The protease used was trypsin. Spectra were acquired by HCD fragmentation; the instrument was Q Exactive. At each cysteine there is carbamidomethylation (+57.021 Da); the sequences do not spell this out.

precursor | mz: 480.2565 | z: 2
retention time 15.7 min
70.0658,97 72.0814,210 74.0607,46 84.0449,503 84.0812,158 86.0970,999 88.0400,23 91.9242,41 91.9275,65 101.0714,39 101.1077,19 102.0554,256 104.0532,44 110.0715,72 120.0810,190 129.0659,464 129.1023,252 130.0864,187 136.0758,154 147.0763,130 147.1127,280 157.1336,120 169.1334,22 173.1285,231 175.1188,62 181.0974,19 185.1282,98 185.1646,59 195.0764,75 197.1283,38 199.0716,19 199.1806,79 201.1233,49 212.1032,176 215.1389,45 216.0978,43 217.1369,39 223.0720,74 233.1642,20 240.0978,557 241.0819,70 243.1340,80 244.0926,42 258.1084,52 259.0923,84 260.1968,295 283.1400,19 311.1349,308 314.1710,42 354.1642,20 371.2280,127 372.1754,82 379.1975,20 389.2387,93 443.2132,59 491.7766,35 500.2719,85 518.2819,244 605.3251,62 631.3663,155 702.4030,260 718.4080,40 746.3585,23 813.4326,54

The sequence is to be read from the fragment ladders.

Precursor m/z = 480.2565, charge = 2+, neutral mass = 958.498 Da.

y ladder (C-terminus first), start = water + proton (19.018):
y1 147.1127: +128.0949 = K
y2 260.1968: +113.0841 = L/I
y3 389.2387: +129.0419 = E
y4 518.2819: +129.0432 = E
y5 631.3663: +113.0844 = L/I
y6 702.4030: +71.0367 = A
Mass difference, last y ion to MH+: 257.10 = possibly A + W, or C(+57.02) + P, or E + Q (order not shown)

That gives <gap 257.10>ALEELK; these steps do not settle the rest. L stands for leucine or isoleucine, which have the same mass.

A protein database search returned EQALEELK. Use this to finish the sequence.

- EQ: calculated 257.101, observed 257.10
The whole peptide comes to 958.497 Da, against 958.498 measured.

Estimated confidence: 99%
Interpreted peaks:
Imm-E-18: 84.0449
Imm-K-17: 84.0812
Imm-L/I: 86.0970
Imm-Q: 101.0714
Imm-K: 101.1077
a1: 102.0554
y1-18: 129.1023
y1-17: 130.0864
y1: 147.1127
internal AL-28: 157.1336
internal AL: 185.1282
internal LE-28: 215.1389
b2-18: 240.0978
b2-17: 241.0819
internal LE: 243.1340
b2: 258.1084
internal EE: 259.0923
y2: 260.1968
b3-18: 311.1349
internal ALE: 314.1710
internal LEE-18: 354.1642
y3-18: 371.2280
internal LEE: 372.1754
y3: 389.2387
internal ALEE: 443.2132
y4-18: 500.2719
y4: 518.2819
y5: 631.3663
y6: 702.4030
y7-17: 813.4326